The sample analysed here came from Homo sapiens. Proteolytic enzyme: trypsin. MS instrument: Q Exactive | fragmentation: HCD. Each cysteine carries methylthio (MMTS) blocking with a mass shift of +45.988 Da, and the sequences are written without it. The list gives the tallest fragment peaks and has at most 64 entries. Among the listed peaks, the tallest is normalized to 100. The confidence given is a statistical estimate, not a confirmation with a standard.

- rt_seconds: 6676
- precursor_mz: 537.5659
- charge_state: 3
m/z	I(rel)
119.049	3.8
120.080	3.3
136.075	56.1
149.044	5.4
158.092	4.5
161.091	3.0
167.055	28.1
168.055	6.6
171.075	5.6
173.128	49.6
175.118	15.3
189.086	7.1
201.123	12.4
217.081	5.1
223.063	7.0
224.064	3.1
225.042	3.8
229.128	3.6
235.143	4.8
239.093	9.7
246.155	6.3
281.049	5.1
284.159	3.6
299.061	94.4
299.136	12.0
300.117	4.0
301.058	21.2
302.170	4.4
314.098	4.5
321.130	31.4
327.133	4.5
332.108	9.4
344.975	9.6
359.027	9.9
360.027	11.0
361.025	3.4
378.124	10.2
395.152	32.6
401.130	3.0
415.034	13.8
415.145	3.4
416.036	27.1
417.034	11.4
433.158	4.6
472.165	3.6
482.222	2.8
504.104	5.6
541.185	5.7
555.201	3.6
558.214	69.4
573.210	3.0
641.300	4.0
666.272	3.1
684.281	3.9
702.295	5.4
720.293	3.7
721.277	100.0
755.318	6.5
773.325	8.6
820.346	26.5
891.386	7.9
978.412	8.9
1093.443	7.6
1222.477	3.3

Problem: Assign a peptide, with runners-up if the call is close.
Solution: SLTSEDSAVYYCAR
Certainty: almost certain, 99%

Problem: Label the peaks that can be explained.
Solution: imm Y = 136.075, y1-NH3 = 158.092, int TS-CO = 161.091, int TS-H2O = 171.075, a2 = 173.128, y1 = 175.118, int TS = 189.086, b2 = 201.123, int SE = 217.081, y2-NH3 = 229.128, y2 = 246.155, b3-H2O = 284.159, int YY-CO = 299.136, b3 = 302.170, int SED-H2O = 314.098, int YY = 327.133, int SED = 332.108, y3-NH3 = 378.124, y3 = 395.152, int TSED = 433.158, y4-NH3 = 541.185, y4 = 558.214, b7-H2O = 702.295, y5 = 721.277, b8-H2O = 773.325, y6 = 820.346, y7 = 891.386, y8 = 978.412, y9 = 1093.443, y10 = 1222.477

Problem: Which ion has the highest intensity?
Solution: The peak at m/z 721.277 is y5: the last 5 residues (YYCAR), charge 1+.

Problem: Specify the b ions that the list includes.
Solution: b2 and b3.

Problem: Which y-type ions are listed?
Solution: y1, y2, y3, y4, y5, y6, y7, y8, y9 and y10.